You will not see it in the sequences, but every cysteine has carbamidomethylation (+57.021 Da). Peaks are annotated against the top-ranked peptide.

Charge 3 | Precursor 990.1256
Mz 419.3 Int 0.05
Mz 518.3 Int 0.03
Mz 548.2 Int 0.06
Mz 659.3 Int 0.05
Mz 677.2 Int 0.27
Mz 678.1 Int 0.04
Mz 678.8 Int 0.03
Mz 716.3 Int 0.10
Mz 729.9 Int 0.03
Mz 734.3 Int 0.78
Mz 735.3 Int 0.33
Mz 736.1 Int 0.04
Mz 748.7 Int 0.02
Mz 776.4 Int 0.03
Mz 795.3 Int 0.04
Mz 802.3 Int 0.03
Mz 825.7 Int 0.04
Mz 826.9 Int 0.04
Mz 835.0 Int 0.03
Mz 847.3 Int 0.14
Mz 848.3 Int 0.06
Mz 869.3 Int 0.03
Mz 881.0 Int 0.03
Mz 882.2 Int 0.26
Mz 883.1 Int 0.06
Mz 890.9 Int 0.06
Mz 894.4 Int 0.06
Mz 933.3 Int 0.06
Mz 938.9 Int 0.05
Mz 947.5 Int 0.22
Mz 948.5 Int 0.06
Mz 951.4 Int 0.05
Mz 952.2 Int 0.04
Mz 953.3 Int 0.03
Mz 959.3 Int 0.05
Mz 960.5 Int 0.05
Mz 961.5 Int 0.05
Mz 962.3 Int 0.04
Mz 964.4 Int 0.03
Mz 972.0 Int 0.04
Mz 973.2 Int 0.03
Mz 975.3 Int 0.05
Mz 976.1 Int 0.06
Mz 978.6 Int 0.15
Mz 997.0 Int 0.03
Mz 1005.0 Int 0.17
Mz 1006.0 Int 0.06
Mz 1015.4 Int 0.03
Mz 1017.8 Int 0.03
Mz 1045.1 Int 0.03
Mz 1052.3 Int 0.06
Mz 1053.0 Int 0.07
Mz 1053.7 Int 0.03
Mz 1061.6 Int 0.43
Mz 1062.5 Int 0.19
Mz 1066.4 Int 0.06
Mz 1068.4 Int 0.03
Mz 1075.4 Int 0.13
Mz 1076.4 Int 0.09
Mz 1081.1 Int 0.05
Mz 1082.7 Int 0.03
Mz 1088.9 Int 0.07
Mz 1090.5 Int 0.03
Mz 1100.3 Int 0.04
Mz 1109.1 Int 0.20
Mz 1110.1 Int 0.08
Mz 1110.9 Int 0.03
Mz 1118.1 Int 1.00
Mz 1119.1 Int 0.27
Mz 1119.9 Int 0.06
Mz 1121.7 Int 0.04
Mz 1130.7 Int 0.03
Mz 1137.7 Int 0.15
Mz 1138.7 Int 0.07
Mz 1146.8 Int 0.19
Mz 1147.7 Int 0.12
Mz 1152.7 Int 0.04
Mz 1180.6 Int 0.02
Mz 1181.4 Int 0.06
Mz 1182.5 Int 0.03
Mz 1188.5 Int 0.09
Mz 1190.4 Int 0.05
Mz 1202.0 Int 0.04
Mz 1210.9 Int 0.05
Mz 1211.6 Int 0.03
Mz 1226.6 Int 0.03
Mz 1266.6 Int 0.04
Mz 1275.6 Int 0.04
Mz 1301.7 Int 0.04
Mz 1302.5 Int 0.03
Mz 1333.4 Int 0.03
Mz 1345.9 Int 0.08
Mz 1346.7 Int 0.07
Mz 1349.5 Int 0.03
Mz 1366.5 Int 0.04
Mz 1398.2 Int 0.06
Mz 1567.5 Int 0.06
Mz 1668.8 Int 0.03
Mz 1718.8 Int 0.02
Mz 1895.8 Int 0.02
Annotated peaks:
ion	m/z
y3 +DER	419.3
y4 +E	548.2
y5 +E	677.2
y6 +G	734.3
y7 +I	847.3
y9 +DL	1075.4
y10 +L	1188.5
y11 +L	1301.7
y16++	894.4
y21++	1152.7
b5	518.3
b10	1066.4
b11 +D	1181.4
b13 +GQ	1366.5
b17++	890.9
b18++ +L	947.5
b19++ +D	1005.0
b20++ +L	1061.6
b21++ +I	1118.1
b22++ +G	1146.8
b24++ +EE	1275.6
y5-H2O	659.3
y6-H2O	716.3
y18-H2O++	978.6
b7-H2O	776.4
b13-NH3	1349.5
b21-H2O++	1109.1
b22-H2O++	1137.7
y5 isotope	678.1
y6 isotope	735.3
y7 isotope	848.3
y9 isotope	1076.4
b11 isotope	1182.5
y11 isotope	1302.5
Potential peptides:
1) SLSTEFESNADGQEATLLDLIGEEDER | 99%
Modified residues: none
Calculated monoisotopic mass: 2967.3469 Da
Precursor mass error: +2.7 ppm
Intensity explained: 60%
Bonds covered: 14 of 26
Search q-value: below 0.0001
Observed mass: 2967.355 Da
Order taken from the database: S1-E5, E7-A10, G12-Q13, E14-T16, D25-R27

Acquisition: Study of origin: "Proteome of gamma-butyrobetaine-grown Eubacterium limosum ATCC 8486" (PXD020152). The analysed material came from Eubacterium limosum. Sample details: strain: ATCC 8486; genome: CP019962.1; material: cells; treatment: gamma-butyrobetaine as growth substrate; dose: 50 mM; medium: defined anaerobic low salt medium. The enzyme used for digestion was trypsin. Instrument: Orbitrap Fusion. Fragments were measured at unit resolution, so match them within 0.5 m/z.